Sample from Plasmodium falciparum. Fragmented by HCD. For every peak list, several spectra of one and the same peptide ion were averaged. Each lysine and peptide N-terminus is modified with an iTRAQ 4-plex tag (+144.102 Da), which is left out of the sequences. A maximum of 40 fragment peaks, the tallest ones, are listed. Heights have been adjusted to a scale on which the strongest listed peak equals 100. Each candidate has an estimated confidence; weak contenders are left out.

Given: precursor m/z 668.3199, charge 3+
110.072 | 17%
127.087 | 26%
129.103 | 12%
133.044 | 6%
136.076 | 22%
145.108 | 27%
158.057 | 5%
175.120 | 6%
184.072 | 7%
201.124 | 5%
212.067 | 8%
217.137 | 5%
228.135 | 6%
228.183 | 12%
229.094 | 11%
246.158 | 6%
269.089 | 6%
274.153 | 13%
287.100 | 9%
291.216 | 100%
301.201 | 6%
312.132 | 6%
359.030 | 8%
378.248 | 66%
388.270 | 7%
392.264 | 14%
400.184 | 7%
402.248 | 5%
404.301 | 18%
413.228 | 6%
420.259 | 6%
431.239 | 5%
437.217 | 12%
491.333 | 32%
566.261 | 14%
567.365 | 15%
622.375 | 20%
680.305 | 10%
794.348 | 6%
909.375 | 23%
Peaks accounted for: y1 +K at 291.216 | y2 +S at 378.248 | y3 +I at 491.333 | y4 +M at 622.375 | b1 +E at 274.153 | b2 +Y at 437.217 | b3 +E at 566.261 | b4 +N at 680.305 | b5 +N at 794.348 | b6 +D at 909.375 | a1 at 246.158 | int(IS) at 201.124 | int(LN) at 228.135 | int(NN) at 229.094 | imm. Y at 136.076 | cleaved tag at 145.108
Putative peptide: EYENNDLNNMMISK
Reliability: very strong
Theoretical neutral mass: 2001.9379 Da | Cleavages seen: 10 of 13